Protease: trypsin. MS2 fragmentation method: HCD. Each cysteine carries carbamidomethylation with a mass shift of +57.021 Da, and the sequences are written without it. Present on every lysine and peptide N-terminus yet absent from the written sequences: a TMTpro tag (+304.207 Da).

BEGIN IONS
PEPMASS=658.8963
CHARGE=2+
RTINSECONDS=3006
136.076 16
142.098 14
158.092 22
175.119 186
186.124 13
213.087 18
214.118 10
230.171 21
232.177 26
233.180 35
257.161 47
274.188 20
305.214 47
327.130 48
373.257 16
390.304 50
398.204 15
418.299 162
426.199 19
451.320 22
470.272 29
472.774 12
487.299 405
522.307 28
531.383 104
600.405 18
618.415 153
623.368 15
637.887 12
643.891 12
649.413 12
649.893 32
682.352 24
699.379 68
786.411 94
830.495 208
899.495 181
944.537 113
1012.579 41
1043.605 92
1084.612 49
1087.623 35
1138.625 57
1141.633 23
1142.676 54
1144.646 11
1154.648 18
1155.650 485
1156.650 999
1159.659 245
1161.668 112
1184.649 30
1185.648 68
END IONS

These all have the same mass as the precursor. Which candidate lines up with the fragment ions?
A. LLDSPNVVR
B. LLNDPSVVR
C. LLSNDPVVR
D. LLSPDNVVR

(D)
Matches among the b and y ions: 12 for A, 10 for B, 12 for C and 14 for D.

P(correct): 99%
Matched peaks: 175.119 (y1 +R); 274.188 (y2 +V); 373.257 (y3 +V); 487.299 (y4 +N); 699.379 (y6 +PD); 786.411 (y7 +S); 899.495 (y8 +L); 418.299 (b1 +L); 531.383 (b2 +L); 618.415 (b3 +S); 830.495 (b5 +PD); 944.537 (b6 +N); 1043.605 (b7 +V); 1142.676 (b8 +V); 158.092 (y1-NH3); 257.161 (y2-NH3); 470.272 (y4-NH3); 682.352 (y6-NH3); 600.405 (b3-H2O); 390.304 (a1); 649.893 (p-H2O²⁺); 186.124 (int(NV-CO)); 213.087 (int(PD)); 214.118 (int(NV)); 327.130 (int(PDN)); 426.199 (int(PDNV)); 305.214 (intact tag)